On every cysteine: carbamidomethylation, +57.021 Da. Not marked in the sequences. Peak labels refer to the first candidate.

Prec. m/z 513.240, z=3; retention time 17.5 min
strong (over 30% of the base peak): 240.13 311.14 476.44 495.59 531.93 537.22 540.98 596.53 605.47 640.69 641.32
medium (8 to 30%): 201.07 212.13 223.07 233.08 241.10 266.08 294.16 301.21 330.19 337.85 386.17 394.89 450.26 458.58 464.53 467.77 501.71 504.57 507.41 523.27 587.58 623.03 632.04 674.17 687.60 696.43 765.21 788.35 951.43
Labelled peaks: 640.69 = y10^2+, 540.98 = y8^2+, 605.47 = y9^2+, 476.44 = y7^2+, 537.22 = y4, 311.14 = b3-H2O, 394.89 = y6^2+, 674.17 = y5, 337.85 = y5^2+, 788.35 = y6, 951.43 = y7, 450.26 = y3, 507.41 = precursor-H2O^3+, 301.21 = a3
Proposed peptides: {"EQAEEYNHSFKR": "almost certain"}
PTMs: none
Chemical formula: C66H96N20O23
Intensity explained: 43%
Protein's organism: Bacillus subtilis
Observed mass: 1536.698 Da

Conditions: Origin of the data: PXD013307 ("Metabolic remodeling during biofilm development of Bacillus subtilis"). Source organism: Bacillus subtilis subsp. subtilis NCIB 3610 = ATCC 6051 = DSM 10. Sample conditions: strain: NCIB 3610; material: pellicle biofilm cells; time: 32 h. Proteins were cut into peptides with trypsin. Which fragmentation method? HCD. Fragment tolerance: 0.5 m/z.